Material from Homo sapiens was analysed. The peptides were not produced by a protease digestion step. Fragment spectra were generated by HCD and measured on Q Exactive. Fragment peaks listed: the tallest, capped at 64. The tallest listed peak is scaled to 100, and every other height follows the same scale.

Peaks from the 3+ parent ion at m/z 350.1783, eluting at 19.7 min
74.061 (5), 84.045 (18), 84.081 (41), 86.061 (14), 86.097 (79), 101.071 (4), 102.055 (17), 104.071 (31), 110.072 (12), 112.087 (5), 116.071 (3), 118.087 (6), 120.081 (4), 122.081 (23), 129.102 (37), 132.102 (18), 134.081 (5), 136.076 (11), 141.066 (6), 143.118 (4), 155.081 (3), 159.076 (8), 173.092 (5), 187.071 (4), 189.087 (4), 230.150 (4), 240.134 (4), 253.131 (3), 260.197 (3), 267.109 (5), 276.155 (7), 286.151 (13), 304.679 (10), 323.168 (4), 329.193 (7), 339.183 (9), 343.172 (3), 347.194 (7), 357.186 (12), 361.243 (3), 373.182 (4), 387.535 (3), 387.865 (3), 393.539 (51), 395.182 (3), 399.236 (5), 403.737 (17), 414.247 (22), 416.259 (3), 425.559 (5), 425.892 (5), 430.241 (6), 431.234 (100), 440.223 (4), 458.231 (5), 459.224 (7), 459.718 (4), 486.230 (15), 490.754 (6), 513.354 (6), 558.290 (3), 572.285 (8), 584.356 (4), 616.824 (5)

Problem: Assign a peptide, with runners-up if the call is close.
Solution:
  REAEM(ox)RQL (confident)

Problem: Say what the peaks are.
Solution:
y1 132.102
y3 416.259
b2 286.151
b3 357.186
b4 486.230
b6^2 395.182
b7^2 459.224
y3-NH3 399.236
y6-H2O^2 373.182
b3-H2O 339.183
a3 329.193
a4 458.231
imm(E-H2O) 84.045
imm(L/I) 86.097
imm(Q) 101.071
imm(E) 102.055
imm(R-NH3) 112.087

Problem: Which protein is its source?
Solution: Pericentrin (PCNT, O95613), residues 792 to 799.

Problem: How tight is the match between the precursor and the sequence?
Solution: The computed m/z is 350.1783; the error is therefore -0.1 ppm.

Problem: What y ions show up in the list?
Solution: y1 and y3.

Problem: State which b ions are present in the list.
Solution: b2, b3, b4, b6 and b7.